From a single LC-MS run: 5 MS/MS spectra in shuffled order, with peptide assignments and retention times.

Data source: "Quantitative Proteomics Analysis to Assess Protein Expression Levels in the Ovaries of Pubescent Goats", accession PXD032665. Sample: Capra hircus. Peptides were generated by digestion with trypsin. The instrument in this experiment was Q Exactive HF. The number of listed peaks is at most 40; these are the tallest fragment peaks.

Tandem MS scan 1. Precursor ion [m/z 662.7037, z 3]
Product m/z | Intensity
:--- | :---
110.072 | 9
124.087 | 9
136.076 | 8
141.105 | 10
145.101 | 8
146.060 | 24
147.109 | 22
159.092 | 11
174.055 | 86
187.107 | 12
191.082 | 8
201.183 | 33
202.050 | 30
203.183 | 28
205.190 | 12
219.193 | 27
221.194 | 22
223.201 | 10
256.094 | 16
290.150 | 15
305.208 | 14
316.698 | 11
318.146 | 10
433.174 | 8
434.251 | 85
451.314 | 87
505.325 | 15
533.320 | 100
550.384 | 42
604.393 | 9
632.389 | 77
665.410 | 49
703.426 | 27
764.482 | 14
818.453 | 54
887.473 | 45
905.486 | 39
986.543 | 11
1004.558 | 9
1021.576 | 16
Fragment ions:
mz,ion
451.314,y1+
550.384,y2+
665.410,y3+
764.482,y4+
434.251,b1+
533.320,b2+
632.389,b3+
703.426,b4+
818.453,b5+
905.486,b6+
1004.558,b7+
887.473,b6-H2O+
986.543,b7-H2O+
505.325,a2+
604.393,a3+
187.107,SV internal
290.150,VW(+31.99)-CO internal
318.146,VW(+31.99) internal
159.092,immonium W
Sequence: (+304.21)-EVVADSVW(+31.99)VDVK(+304.21)
Posterior probability: 0.90
Eluted at 45.9 min

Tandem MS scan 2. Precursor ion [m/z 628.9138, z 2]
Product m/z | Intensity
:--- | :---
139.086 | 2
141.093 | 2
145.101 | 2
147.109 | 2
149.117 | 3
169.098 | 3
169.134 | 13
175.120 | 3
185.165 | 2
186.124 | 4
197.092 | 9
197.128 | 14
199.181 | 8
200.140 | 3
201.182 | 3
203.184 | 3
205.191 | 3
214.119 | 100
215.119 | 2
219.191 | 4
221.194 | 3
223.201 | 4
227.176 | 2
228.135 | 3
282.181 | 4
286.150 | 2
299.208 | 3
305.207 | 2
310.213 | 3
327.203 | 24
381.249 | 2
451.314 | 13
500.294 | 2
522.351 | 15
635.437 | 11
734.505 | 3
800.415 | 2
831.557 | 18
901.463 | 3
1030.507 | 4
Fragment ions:
mz,ion
451.314,y1+
522.351,y2+
635.437,y3+
734.505,y4+
831.557,y5+
214.119,b2+
327.203,b3+
197.092,b2-NH3+
186.124,a2+
299.208,a3+
169.134,VP-CO internal
197.128,VP internal
200.140,NI-CO internal
228.135,NI internal
310.213,IVP internal
381.249,PVIA internal
Sequence: VNIVPVIAK(+304.21)
Posterior probability: 0.99
Eluted at 43.6 min

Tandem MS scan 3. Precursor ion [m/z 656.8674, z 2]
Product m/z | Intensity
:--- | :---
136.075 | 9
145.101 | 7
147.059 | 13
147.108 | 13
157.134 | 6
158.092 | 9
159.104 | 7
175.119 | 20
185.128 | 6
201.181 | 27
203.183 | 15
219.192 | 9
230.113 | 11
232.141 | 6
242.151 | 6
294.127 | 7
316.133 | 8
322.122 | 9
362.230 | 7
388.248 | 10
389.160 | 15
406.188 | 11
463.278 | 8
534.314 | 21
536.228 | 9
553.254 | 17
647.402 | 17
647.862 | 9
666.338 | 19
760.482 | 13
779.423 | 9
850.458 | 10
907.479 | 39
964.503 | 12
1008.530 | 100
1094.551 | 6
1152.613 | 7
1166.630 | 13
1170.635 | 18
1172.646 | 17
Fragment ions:
mz,ion
175.119,y1+
232.141,y2+
406.188,y3+
553.254,y4+
666.338,y5+
779.423,y6+
850.458,y7+
907.479,y8+
463.278,b2+
534.314,b3+
647.402,b4+
760.482,b5+
158.092,y1-NH3+
389.160,y3-NH3+
536.228,y4-NH3+
647.862,precursor-H2O++
157.134,AI-CO internal
185.128,AI internal
242.151,GAI internal
294.127,FC(+71.04)-CO internal
322.122,FC(+71.04) internal
Sequence: (+304.21)-TGAILFC(+71.04)GR
Posterior probability: 0.90
Eluted at 40.5 min

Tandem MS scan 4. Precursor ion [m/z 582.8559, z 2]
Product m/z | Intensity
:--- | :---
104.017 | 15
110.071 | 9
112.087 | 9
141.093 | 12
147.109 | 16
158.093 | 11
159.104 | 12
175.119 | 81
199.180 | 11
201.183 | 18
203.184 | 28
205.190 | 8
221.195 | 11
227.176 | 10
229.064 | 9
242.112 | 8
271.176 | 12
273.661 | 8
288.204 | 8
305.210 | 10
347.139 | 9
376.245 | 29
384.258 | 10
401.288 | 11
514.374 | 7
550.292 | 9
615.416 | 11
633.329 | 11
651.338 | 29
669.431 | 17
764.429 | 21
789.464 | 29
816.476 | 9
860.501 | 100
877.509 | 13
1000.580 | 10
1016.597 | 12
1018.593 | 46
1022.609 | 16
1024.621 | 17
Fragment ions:
mz,ion
175.119,y1+
288.204,y2+
401.288,y3+
514.374,y4+
615.416,y5+
789.464,y6+
376.245,b1+
550.292,b2+
651.338,b3+
764.429,b4+
877.509,b5+
158.093,y1-NH3+
271.176,y2-NH3+
384.258,y3-NH3+
633.329,b3-H2O+
199.180,IL-CO internal
227.176,IL internal
112.087,immonium R-NH3
305.210,intact tag
Sequence: (+304.21)-AC(+71.04)TILLR
Posterior probability: 0.90
Eluted at 39.0 min

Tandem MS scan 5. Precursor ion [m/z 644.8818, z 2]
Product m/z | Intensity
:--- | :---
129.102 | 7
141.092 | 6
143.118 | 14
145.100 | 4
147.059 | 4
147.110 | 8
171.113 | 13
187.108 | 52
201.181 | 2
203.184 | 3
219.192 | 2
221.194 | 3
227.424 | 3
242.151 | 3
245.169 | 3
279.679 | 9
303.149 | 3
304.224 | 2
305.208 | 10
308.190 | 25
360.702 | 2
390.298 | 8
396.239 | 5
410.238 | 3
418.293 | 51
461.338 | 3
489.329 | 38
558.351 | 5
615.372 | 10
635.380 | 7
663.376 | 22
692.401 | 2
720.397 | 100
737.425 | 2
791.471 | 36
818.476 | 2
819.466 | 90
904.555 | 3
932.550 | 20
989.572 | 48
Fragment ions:
mz,ion
187.108,y2+
418.293,b1+
489.329,b2+
663.376,b3+
720.397,b4+
819.466,b5+
932.550,b6+
989.572,b7+
390.298,a1+
461.338,a2+
635.380,a3+
692.401,a4+
791.471,a5+
904.555,a6+
143.118,IG-CO internal
171.113,IG internal
242.151,GIA internal
305.208,intact tag
Sequence: (+304.21)-LAC(+71.04)GVIGIAP
Posterior probability: 0.90
Eluted at 55.0 min